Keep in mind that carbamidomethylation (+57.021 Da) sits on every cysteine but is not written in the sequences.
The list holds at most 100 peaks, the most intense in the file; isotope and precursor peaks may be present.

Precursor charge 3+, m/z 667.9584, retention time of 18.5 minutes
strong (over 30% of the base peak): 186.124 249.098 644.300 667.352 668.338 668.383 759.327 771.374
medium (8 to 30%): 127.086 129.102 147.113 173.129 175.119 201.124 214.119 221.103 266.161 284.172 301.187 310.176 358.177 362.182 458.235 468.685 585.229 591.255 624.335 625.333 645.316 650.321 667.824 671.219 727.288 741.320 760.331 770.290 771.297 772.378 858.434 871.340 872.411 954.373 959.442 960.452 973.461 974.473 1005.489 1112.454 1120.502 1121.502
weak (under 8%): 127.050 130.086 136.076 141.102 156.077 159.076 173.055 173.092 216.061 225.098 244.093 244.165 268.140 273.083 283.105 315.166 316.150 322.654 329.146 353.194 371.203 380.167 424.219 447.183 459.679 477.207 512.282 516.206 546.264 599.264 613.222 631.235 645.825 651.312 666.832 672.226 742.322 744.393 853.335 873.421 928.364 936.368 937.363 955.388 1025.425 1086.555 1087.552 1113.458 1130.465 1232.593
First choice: [Carbamyl]-GDGTCHVTTASLDGESSHK [very high]
Mods: carbamylation on the N-terminus
Elemental formula: C78H124N26O34S
Precursor error: +2.0 ppm
Bond coverage: 13 of 18
Protein match: Phospholipid-transporting ATPase IH (ATP11A, P98196)
Protein positions: 172-190
Species: Homo sapiens
Ion assignments: 147.113 = y1 +K, 284.172 = y2 +H, 371.203 = y3 +S, 458.235 = y4 +S, 644.300 = y6 +GE, 322.654 = y6(2+), 759.327 = y7 +D, 380.167 = y7(2+), 872.411 = y8 +L, 959.442 = y9 +S, 1232.593 = y12 +TTA, 216.061 = b2 +[Carbamyl]-GD, 273.083 = b3 +G, 671.219 = b6 +TCH, 770.290 = b7 +V, 871.340 = b8 +T, 1130.465 = b11 +TAS, 129.102 = y1-H2O, 130.086 = y1-NH3, 266.161 = y2-H2O, 353.194 = y3-H2O, 741.320 = y7-H2O, 853.335 = b8-H2O, 954.373 = b9-H2O, 1025.425 = b10-H2O, 1112.454 = b11-H2O, 316.150 = int(SLD), 672.226 = b6 iso1, 742.322 = y7-H2O iso1, 760.331 = y7 iso1, 771.297 = b7 iso1, 873.421 = y8 iso1, 960.452 = y9 iso1, 1113.458 = b11-H2O iso1

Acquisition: Sample species: Homo sapiens. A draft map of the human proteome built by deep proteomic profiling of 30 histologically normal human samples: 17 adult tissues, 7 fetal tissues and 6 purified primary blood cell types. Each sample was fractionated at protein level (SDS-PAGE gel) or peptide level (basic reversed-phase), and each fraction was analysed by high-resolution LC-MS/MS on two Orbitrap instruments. The sample: clinical group: histologically normal; time: adult; material: monocytes; extract: basic reversed-phase peptide fractionation; method: basic reversed-phase fractionation, LTQ Orbitrap Elite; fraction: 12. Proteins were cut into peptides with trypsin. Fragmentation by HCD.